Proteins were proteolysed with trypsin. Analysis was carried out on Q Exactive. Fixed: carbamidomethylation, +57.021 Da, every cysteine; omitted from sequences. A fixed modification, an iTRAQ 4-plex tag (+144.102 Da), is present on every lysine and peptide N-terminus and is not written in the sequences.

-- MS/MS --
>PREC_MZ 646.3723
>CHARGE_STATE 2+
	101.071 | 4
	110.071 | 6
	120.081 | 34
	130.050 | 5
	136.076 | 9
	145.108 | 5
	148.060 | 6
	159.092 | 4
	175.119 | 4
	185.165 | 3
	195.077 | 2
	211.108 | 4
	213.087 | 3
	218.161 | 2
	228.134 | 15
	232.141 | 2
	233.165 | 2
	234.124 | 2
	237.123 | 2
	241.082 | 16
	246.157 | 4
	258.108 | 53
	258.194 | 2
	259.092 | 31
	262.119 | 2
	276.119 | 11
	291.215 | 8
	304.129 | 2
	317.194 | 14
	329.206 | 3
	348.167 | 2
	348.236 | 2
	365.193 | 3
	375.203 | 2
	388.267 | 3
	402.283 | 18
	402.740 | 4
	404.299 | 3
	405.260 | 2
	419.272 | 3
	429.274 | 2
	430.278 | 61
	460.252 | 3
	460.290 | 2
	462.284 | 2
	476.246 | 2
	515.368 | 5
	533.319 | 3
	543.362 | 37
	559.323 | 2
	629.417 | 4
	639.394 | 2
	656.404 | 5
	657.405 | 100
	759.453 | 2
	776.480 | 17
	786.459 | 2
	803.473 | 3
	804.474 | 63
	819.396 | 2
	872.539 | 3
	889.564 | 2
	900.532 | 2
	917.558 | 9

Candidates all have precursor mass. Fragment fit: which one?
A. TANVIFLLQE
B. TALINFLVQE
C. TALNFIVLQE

Answer: B
b and y ions with a match: 4 for A, 9 for B and 6 for C.

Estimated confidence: firm, 99%
Peaks accounted for:
b5	657.41
b6	804.47
b3	430.28
y2-H2O	258.11
b4	543.36
imm. F	120.08
y2-NH3	259.09
a3	402.28
a6	776.48
IN internal	228.13
b2	317.19
y2	276.12
b7	917.56
y1	148.06
whole tag	145.11
y1-H2O	130.05
a4	515.37
imm. Q	101.07
b1	246.16
a7	889.56
INF internal	375.20
b5-H2O	639.39
b6-H2O	786.46
a1	218.16
NF internal	262.12
b7-NH3	900.53
NF-CO internal	234.12